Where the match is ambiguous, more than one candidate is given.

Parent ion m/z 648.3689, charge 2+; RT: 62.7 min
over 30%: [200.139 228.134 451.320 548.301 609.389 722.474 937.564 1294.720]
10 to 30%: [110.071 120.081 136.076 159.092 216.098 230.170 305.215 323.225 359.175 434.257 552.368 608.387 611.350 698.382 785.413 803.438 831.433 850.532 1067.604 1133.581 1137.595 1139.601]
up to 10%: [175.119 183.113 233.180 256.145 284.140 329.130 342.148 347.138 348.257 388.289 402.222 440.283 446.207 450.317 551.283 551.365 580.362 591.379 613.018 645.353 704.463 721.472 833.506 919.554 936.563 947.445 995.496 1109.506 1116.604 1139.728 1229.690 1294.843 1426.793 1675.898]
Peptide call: NLMSQLGTK[TMTpro]
Confidence: 0.99
Modifications: a TMTpro tag on K9; Elemental formula: C49[13C]7H99N13[15N]2O17S; Monoisotopic mass: 1294.7240 Da; Mass error: -0.6 ppm; Explained intensity: 46%; Bonds covered: 7 of 8; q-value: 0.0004; Organism: Rattus norvegicus; Observed mass: 1294.723 Da
Matched peaks: {"y(3)": 609.389, "a(2)": 200.139, "y(1)": 451.320, "y(4)": 722.474, "b(2)": 228.134, "y(6)": 937.564, "b(3)": 359.175, "y(2)": 552.368, "intact tag": 305.215, "internal SQ": 216.098, "y(5)": 850.532, "y(3)-H2O": 591.379, "internal MSQ": 347.138, "y(5)-NH3": 833.506, "internal MSQ-H2O": 329.130, "y(6)-H2O": 919.554, "b(3)-NH3": 342.148, "y(4)-H2O": 704.463, "b(4)": 446.207}

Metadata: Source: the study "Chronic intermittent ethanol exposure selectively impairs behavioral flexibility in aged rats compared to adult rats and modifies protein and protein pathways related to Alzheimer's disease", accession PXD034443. This sample is of Rattus norvegicus origin. Sample conditions: material: hippocampus; time: young adult (8 weeks old at start); tmt mix: ethanol gavage and water gavage rats; fraction: 5. Digestion of the proteins employed trypsin. Mass spectrometer: Q Exactive HF.